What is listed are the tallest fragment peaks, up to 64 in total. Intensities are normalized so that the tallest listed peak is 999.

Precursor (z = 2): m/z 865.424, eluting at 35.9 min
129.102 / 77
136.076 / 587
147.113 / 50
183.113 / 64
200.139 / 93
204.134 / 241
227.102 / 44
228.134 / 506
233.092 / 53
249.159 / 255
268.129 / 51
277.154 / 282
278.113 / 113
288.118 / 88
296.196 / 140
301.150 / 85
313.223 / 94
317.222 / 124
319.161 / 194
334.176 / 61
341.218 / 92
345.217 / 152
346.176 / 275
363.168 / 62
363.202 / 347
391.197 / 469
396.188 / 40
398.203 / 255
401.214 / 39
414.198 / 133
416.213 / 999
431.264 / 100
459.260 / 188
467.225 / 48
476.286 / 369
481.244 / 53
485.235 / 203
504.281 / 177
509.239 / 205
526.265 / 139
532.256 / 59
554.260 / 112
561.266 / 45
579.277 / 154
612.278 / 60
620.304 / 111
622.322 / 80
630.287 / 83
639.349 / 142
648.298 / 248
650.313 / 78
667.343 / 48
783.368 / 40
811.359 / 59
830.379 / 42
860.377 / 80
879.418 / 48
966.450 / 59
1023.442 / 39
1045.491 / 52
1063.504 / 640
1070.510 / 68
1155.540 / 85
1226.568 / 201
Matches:
- GGIYLYPSTQAYPN(+0.98)GK | confident, 99%
Modified residues: deamidation on N14; Chemical formula: C80H116N18O25; Matched intensity: 70%; Bond coverage: 12 of 15; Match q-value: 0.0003; Protein: Fructose-1,6-bisphosphatase class 1 (fbp, B6EPV3); Position in protein: 259-274; Residues the ladder does not order: G1-I3, T9-Q10
Explained peaks:
147.113,y1
204.134,y2
319.161,y3
416.213,y4
579.277,y5
650.313,y6
879.418,y8
966.450,y9
1063.504,y10
532.256,y10^2+
1226.568,y11
228.134,b3
391.197,b4
504.281,b5
667.343,b6
129.102,y1-H2O
301.150,y3-H2O
398.203,y4-H2O
1045.491,y10-H2O
200.139,a3
363.202,a4
476.286,a5
639.349,a6
249.159,internal-IY-CO
277.154,internal-IY
334.176,internal-GIY
363.168,internal-QAY
414.198,internal-PSTQ
485.235,internal-PSTQA
648.298,internal-PSTQAY
136.076,Imm-Y

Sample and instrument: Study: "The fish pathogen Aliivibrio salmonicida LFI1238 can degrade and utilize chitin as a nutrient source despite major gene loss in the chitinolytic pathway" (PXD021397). Organism: Aliivibrio salmonicida LFI1238. The sample: strain: LFI1238; medium: minimal medium with 1% beta-chitin as sole carbon source; time: mid-exponential phase. Enzymatic digestion was performed using trypsin. Spectra from Q Exactive, fragmentation method HCD.